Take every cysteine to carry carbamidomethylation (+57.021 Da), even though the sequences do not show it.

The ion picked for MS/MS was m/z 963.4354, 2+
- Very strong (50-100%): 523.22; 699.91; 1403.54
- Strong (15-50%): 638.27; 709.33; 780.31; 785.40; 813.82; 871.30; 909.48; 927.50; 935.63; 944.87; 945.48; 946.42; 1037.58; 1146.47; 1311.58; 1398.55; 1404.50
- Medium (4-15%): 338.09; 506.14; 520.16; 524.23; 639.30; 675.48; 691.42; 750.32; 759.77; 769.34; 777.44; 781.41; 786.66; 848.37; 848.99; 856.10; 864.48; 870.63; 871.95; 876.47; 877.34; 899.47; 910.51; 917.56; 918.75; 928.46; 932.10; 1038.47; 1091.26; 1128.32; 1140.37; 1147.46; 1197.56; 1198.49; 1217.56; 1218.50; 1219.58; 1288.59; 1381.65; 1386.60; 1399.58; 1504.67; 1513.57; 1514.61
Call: ALDLDSNCKEAADGYQR 99%
Calculated mass: 1924.8585 Da | Bonds covered: 12 of 16 | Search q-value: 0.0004 | Taxon: Canis lupus | Precursor neutral mass: 1924.856 Da | Residues whose order the peaks leave open: A1-D3, G14-Q16
Peak annotations: 506.14: y4-NH3; 523.22: y4; 524.23: y4 M+1; 638.27: y5; 639.30: y5 M+1; 699.91: y12(2+); 709.33: y6; 780.31: y7; 781.41: y7 M+1; 813.82: y14(2+); 871.30: b8-H2O; 876.47: b16(2+); 909.48: y8; 910.51: y8 M+1; 1037.58: y9; 1038.47: y9 M+1; 1146.47: b10; 1147.46: b10 M+1; 1197.56: y10; 1198.49: y10 M+1; 1217.56: b11; 1288.59: b12; 1311.58: y11; 1381.65: y12-NH3; 1386.60: b13-NH3; 1398.55: y12; 1399.58: y12 M+1; 1403.54: b13; 1404.50: b13 M+1; 1513.57: y13; 1514.61: y13 M+1

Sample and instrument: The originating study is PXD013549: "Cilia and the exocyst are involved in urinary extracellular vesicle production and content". Source organism: Canis lupus familiaris. The study asks how the exocyst subunit Exoc5, needed for ciliogenesis, affects the number and protein content of extracellular vesicles released by kidney tubule (MDCK) cells. Vesicles from control, Exoc5 knockdown and EXOC5 overexpressing MDCK cells, each in triplicate, were analysed by shotgun proteomics. Conditions of this sample: strain: MDCK; material: extracellular vesicles from conditioned medium; medium: MEM with 5% exosome-depleted FBS; extract: ultracentrifugation pellet, tryptic digest. The proteins underwent trypsin digestion. Measured on LTQ Orbitrap Elite. Expect fragment mass errors of up to 0.5 m/z.